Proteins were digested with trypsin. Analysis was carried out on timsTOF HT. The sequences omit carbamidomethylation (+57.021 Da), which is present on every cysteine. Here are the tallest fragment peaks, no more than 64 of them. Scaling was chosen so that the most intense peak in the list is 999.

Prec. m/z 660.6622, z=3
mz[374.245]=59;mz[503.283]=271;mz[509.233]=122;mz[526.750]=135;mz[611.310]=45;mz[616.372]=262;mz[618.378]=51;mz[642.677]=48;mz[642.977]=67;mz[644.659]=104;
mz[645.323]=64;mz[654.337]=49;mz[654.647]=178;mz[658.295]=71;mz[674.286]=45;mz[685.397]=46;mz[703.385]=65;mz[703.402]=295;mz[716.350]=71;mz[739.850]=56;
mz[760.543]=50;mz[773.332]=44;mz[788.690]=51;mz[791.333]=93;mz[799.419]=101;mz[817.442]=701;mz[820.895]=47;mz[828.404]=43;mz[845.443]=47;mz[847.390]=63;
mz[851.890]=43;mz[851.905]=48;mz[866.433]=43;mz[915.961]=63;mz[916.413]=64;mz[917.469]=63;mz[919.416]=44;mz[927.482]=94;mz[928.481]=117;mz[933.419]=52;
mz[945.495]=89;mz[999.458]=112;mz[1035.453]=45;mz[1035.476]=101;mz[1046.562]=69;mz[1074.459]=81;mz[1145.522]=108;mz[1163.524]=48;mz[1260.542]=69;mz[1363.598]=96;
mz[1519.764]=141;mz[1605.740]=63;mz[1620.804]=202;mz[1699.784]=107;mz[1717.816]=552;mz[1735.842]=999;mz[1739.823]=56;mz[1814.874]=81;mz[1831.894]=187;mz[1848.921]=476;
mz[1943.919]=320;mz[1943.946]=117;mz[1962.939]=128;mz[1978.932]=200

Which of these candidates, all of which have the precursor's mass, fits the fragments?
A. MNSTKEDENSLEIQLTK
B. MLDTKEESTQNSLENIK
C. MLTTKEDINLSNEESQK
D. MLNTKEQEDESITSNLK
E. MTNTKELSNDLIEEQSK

The answer is MLDTKEESTQNSLENIK, option B. Counting the matched b and y ions gives 2 for A, 14 for B, 2 for C, 3 for D and 1 for E.

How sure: 0.99
Annotation: 374.245 (y3); 503.283 (y4); 509.233 (b9-H2O++); 616.372 (y5); 654.647 (prec-H2O+++); 674.286 (b12-NH3++); 685.397 (y6-H2O); 703.402 (y6); 799.419 (y7-H2O); 817.442 (y7); 847.390 (b7); 851.890 (b15-H2O++); 915.961 (y16-H2O++); 916.413 (b8-H2O); 927.482 (y8-H2O); 928.481 (y8-NH3); 945.495 (y8); 1035.476 (b9); 1046.562 (y9); 1145.522 (b10-H2O); 1163.524 (b10); 1260.542 (b11-NH3); 1519.764 (y13); 1620.804 (y14); 1717.816 (y15-H2O); 1735.842 (y15); 1831.894 (y16-NH3); 1848.921 (y16)